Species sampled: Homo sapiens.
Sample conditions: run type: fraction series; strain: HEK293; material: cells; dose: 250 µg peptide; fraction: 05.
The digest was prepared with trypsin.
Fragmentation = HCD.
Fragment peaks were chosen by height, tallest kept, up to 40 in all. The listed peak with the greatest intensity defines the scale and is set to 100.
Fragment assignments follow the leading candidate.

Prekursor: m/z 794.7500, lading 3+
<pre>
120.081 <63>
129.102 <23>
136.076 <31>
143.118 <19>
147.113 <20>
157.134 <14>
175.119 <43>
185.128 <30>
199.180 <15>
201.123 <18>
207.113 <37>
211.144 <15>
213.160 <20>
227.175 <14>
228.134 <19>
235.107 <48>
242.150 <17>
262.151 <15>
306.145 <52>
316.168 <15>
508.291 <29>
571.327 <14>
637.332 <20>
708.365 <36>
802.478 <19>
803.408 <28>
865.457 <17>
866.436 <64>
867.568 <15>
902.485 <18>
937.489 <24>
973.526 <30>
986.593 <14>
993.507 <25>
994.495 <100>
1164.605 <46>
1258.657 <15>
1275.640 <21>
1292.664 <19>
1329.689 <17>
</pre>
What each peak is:
175.12,y1 +R
262.15,y2 +S
508.29,y4 +FV
637.33,y5 +Q(deam)
708.37,y6 +A
866.44,y8 +AS
937.49,y9 +A
994.50,y10 +G
1164.61,y12 +GL
1292.66,y13 +Q
235.11,b2 +SF
306.15,b3 +A
1275.64,b13
207.11,a2
157.13,internal-LA-28
185.13,internal-LA
228.13,internal-AVG
242.15,internal-IQ
120.08,imm(F)
Call: SFAVGTLAETIQGLGAASAQ(deam)FVSR (90%)
Elemental formula: C105H168N28O35
Calculated mass: 2381.2227 Da
Share of listed intensity explained: 63%
Bonds covered: 13 of 23
Taxon: Homo sapiens
Observed mass: 2381.228 Da
Order not shown by the fragments: S1-F2, V4-I11, A17-S18, F21-V22